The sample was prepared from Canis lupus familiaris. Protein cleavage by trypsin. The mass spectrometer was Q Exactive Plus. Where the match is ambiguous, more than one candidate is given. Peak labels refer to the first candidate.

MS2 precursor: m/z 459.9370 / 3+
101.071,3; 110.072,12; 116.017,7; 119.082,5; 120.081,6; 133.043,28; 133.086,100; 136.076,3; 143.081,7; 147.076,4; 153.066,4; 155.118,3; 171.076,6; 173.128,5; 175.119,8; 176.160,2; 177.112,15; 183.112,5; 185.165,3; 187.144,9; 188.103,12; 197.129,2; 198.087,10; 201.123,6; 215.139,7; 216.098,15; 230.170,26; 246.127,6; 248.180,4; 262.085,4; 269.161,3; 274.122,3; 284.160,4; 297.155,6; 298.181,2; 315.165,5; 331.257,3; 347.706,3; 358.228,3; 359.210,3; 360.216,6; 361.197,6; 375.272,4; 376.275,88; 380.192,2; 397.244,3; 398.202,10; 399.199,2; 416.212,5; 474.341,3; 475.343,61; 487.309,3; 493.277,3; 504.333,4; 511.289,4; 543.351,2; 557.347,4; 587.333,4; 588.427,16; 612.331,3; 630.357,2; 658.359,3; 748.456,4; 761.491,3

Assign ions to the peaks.
y1 376.28, y2 475.34, y3 588.43, y4 748.46, b2 216.10, b3 315.17, b4 416.21, b2-H2O 198.09, b3-H2O 297.16, b4-H2O 398.20, b5-H2O 511.29, b6-H2O 612.33, a2 188.10, C(cam) immonium 133.04, whole tag 230.17

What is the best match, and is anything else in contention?
NTVTLTC[Carbamidomethyl]LVK[TMT6plex], high, 99%